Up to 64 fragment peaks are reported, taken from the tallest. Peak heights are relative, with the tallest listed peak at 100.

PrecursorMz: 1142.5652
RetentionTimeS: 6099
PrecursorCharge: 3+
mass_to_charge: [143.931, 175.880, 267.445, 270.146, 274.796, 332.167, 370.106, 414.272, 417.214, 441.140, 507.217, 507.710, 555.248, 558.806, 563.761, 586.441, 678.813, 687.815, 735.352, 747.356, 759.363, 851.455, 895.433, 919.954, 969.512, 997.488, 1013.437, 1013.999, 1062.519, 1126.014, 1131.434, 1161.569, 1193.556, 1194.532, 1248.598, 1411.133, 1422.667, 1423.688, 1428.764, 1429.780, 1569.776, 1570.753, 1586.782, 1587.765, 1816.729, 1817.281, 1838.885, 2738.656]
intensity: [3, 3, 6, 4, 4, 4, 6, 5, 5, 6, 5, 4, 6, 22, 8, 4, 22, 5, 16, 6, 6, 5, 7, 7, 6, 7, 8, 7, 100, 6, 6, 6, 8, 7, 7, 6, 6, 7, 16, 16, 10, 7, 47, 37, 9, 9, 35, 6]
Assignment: DTSHQGTQSALFTLVPTAFSSSVPAFSQEQQK selected as M+1 [good, 90%]
Molecular formula: C150H230N40O52; Share of listed intensity explained: 55%; Protein match: Nuclear RNA export factor 3 (NXF3, Q9H4D5); Measured neutral mass: 3424.674 Da (M+1 peak); Order not fixed by the main ion series: D1-A10, F12-T13, L14-V15, P16-A18, P24-F26, S27-K32
Explained peaks: 270.146 [int PTA]; 417.214 [int PTAF]; 507.217 [b10^2]; 555.248 [b11-17^2]; 563.761 [b11^2]; 678.813 [b13-18^2]; 687.815 [b13^2]; 735.352 [b14-18^2]; 747.356 [y6]; 919.954 [y17^2]; 1013.437 [b10]; 1062.519 [y9]; 1161.569 [y10]; 1248.598 [y11]; 1422.667 [y13]; 1569.776 [y14]; 1586.782 [b15]; 1838.885 [y17]

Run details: Sample organism: Homo sapiens. The sample: strain: NB4; material: cells; medium: RPMI-1640; method: label-free nanoLC-MS/MS, Q Exactive, Top10 HCD. The proteins had been digested by trypsin. How were the ions fragmented? By HCD.